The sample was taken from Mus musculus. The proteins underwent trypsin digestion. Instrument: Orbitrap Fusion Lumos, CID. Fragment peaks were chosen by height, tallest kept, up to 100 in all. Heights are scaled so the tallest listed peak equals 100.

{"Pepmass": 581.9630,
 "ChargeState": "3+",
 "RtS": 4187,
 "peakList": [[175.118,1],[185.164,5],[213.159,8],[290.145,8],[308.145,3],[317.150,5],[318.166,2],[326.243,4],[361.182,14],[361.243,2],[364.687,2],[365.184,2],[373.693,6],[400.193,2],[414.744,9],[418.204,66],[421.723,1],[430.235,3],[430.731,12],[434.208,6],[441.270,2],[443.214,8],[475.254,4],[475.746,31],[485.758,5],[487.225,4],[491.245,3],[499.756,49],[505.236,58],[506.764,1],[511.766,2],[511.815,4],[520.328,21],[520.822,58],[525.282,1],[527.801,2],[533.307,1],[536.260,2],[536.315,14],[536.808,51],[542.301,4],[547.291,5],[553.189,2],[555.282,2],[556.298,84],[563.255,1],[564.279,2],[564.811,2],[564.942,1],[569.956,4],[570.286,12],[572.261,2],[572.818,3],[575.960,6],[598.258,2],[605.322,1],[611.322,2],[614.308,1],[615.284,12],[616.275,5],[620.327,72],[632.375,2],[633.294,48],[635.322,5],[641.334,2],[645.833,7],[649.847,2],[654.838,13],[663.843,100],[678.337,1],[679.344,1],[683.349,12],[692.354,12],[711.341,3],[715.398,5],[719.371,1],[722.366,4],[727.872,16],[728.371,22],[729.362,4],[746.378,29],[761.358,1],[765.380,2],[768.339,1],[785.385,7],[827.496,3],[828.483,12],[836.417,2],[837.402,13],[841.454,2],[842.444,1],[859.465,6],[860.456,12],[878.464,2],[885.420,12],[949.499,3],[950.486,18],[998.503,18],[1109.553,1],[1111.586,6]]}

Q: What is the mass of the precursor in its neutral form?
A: 1742.867 Da, which is the difference m/z − 1.00728 multiplied by 3.

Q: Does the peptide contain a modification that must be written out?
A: The answer is no.

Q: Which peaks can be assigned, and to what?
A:
| m/z | ion |
|---|---|
| 663.843 | b12^2+ |
| 556.298 | b10^2+ |
| 620.327 | b11^2+ |
| 418.204 | y4 |
| 505.236 | y5 |
| 499.756 | b9^2+ |
| 633.294 | y6 |
| 746.378 | y7 |
| 728.371 | y7-18 |
| 998.503 | b9 |
| 727.872 | b14^2+ |
| 361.182 | y3 |
| 654.838 | b12-18^2+ |
| 692.354 | b13^2+ |
| 885.420 | b8 |
| 615.284 | y6-18 |
| 683.349 | b13-18^2+ |
| 443.214 | b8^2+ |
| 290.145 | y2 |
| 645.833 | y12-17^2+ |
| 785.385 | b15^2+ |
| 434.208 | b8-18^2+ |
| 373.693 | y7^2+ |
| 1111.586 | b10 |
| 575.960 | p-18^3+ |
| 859.465 | y8 |
| 317.150 | y6^2+ |
| 547.291 | b10-18^2+ |
| 635.322 | b6 |
| 487.225 | y5-18 |
| 430.235 | y8^2+ |
| 491.245 | b9-17^2+ |
| 308.145 | y6-18^2+ |
| 364.687 | y7-18^2+ |
| 318.166 | b6^2+ |
| 536.260 | b5 |
| 555.282 | y10^2+ |
| 611.322 | b11-18^2+ |
| 511.766 | y9^2+ |
| 400.193 | y4-18 |
| 365.184 | y7-17^2+ |
| 841.454 | y8-18 |
| 1109.553 | y10 |
| 421.723 | y8-17^2+ |
| 175.118 | y1 |

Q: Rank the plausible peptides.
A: NHGQVVSYLLQSGADR
How sure: very strong

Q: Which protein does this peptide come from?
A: Ankyrin repeat domain-containing protein 40 (Ankrd40, Q5SUE8), residues 55 to 70.

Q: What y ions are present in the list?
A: y1, y2, y3, y4, y5, y6, y7, y8, y9 and y10.